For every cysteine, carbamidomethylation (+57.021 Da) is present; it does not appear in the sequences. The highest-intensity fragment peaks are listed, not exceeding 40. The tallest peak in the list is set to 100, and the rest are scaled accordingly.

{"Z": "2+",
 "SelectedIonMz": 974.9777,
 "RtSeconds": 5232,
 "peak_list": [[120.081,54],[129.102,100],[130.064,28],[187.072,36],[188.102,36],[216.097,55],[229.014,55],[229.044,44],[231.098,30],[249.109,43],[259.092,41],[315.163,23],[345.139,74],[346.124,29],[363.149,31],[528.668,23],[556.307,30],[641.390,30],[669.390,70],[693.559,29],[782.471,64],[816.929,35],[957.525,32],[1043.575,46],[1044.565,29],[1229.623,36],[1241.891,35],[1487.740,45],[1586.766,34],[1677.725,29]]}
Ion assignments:
mz,ion
249.109,y2 +TE
363.149,y3 +N
556.307,b5
669.390,b6 +I
782.471,b7 +I
1043.575,b9 +NF
1487.740,b13
231.098,y2-H2O
345.139,y3-H2O
346.124,y3-NH3
641.390,a6
187.072,GE internal
188.102,NT-CO internal
216.097,NT internal
259.092,EE internal
315.163,VNT internal
120.081,imm. F
Proposed sequence: KVNVDIINFGEEEVNTE
Posterior probability: 0.90
Mods: none
Molecular formula: C84H133N21O32
Theoretical neutral mass: 1947.9426 Da
Explained intensity: 59%
Cleavages seen: 7 of 16
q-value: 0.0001
Residues whose order the peaks leave open: K1-D5, N8-F9, G10-E13, T16-E17

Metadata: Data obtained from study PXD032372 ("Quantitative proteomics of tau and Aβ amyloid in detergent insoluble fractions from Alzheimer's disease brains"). In terms of species, the sample is from Homo sapiens. Sample conditions: material: frontal cortex; clinical group: Alzheimer's disease. Digest: Lys-N. The mass spectrometer used was Orbitrap Eclipse, with HCD as the fragmentation method.